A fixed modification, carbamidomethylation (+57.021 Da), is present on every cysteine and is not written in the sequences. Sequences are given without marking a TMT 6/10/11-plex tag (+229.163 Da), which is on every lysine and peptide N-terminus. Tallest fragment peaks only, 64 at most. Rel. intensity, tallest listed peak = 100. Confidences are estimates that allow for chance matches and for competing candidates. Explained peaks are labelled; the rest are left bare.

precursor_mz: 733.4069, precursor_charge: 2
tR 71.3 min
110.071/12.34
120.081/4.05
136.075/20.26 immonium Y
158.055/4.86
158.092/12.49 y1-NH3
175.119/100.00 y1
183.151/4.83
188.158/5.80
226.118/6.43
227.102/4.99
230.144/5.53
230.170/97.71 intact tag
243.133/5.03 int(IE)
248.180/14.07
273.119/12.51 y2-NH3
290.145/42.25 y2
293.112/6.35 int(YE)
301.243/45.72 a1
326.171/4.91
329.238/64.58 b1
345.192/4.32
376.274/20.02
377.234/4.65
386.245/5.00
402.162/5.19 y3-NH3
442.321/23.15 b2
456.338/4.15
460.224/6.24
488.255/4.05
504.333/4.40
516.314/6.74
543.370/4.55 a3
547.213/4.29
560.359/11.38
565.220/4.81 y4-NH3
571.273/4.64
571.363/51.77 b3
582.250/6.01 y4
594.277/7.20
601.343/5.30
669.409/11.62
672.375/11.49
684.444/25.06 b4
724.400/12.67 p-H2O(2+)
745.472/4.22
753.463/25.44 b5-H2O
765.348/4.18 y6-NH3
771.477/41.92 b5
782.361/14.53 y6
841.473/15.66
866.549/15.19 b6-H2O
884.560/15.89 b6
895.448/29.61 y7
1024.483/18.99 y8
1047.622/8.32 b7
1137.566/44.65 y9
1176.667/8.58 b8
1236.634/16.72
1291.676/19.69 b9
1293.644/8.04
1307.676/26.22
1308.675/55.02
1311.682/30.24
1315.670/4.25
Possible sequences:
1. VIEISIYEDR: 0.99
Modified residues: only the fixed ones; Theoretical neutral mass: 1464.8027 Da; Intensity explained: 70%; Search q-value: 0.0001; Observed mass: 1464.799 Da

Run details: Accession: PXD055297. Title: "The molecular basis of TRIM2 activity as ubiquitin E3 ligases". Species in the dataset: Homo sapiens and Mus musculus. Conditions of this sample: method: TMT isobaric labelling, high pH reversed-phase fractionation, nanoLC-MS/MS DDA; fraction: fraction 11. Cleaved with trypsin. Fragmented using HCD.